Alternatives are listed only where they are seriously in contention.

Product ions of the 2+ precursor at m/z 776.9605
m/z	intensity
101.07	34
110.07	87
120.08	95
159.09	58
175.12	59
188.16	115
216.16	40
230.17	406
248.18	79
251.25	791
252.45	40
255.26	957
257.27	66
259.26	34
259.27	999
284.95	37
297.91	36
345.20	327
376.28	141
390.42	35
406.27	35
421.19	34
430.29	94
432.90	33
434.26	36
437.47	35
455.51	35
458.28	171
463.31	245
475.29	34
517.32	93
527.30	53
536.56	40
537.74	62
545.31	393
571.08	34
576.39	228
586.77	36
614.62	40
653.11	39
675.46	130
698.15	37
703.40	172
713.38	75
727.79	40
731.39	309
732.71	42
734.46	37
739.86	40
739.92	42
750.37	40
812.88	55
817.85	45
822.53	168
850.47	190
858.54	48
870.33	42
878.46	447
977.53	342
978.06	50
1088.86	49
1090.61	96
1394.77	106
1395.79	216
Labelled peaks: 120.08 is Imm-F, 159.09 is Imm-W, 230.17 is tag ion, 345.20 is b1, 376.28 is y1, 421.19 is int SWF, 430.29 is a2, 458.28 is b2, 463.31 is y2, 517.32 is a3, 527.30 is b3-H2O, 545.31 is b3, 576.39 is y3, 675.46 is y4, 703.40 is a4, 713.38 is b4-H2O, 731.39 is b4, 822.53 is y5, 850.47 is a5, 878.46 is b5, 977.53 is b6, 1090.61 is b7
Potential peptides:
* [+229.1629]-DLSWFVISK[+229.1629] (confidence 99%)
Modifications: a TMT 6/10/11-plex tag on the N-terminus and a TMT 6/10/11-plex tag on K9 | Elemental formula: C69[13C]8H119N13[15N]2O18 | Monoisotopic mass: 1551.9067 Da | Cleavages seen: 8 of 8 | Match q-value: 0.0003 | Protein match: Acyl-coenzyme A oxidase (MGAL_10B014494, A0A8B6F498) | Taxon: Mytilus galloprovincialis | Observed mass: 1551.906 Da | Order not shown by the fragments: none

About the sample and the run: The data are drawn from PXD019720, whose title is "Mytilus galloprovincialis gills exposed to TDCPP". The sample is from Mytilus galloprovincialis. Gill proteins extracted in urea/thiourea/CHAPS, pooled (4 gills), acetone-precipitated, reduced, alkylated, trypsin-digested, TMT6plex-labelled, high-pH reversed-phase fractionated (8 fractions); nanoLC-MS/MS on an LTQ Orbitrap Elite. Conditions of this sample: run type: fraction series; material: gills; mixed conditions: control, solvent control (acetone) and TDCPP 10 µg/L at 7 and 28 days; extract: high pH reversed-phase peptide fraction; fraction: fraction 8. The digestion used trypsin. These spectra were measured on LTQ Orbitrap Elite.